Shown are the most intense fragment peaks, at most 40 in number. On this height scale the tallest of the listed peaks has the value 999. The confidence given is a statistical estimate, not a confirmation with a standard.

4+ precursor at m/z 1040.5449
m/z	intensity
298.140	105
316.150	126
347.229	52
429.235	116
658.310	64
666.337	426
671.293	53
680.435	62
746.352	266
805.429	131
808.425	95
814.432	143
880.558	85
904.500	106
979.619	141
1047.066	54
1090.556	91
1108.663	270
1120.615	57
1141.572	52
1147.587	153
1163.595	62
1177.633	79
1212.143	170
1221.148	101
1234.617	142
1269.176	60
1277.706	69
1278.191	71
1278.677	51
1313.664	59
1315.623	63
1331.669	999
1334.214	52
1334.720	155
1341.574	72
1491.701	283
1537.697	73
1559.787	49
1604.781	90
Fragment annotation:
b3-H2O	298.140
b3	316.150
y3	347.229
b4	429.235
y13++	666.337
y14++	746.352
y7	805.429
b22+++	814.432
b8	880.558
y8	904.500
b9	979.619
b19++	1047.066
y10	1090.556
b10	1108.663
b20++	1120.615
y11	1147.587
b21++	1177.633
b22-H2O++	1212.143
b22++	1221.148
y12	1234.617
b23-NH3++	1269.176
y13-H2O	1313.664
y13	1331.669
b24++	1334.214
b24++ 13C	1334.720
y14	1491.701
y15	1604.781
Ranked matches:
  DTVIKPLLVEPEGLEKETTFNSLLC[+57.0215]PSGGEVSEELSLK selected as M+1: 0.90
Modifications: carbamidomethylation on C25
Theoretical neutral mass: 4157.1341 Da
Backbone bonds with an ion: 18 of 37
Source protein: Alpha-2-macroglobulin (A2M, P01023)
Position in protein: 897-934
Protein's organism: Homo sapiens

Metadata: Material from Homo sapiens was analysed. Recorded for this sample: material: lung tissue; clinical group: adjacent non-malignant lung tissue; method: nanoLC-MS/MS, Q Exactive Plus, data-dependent, label-free. The peptides result from digestion with trypsin. MS2 fragmentation method: HCD.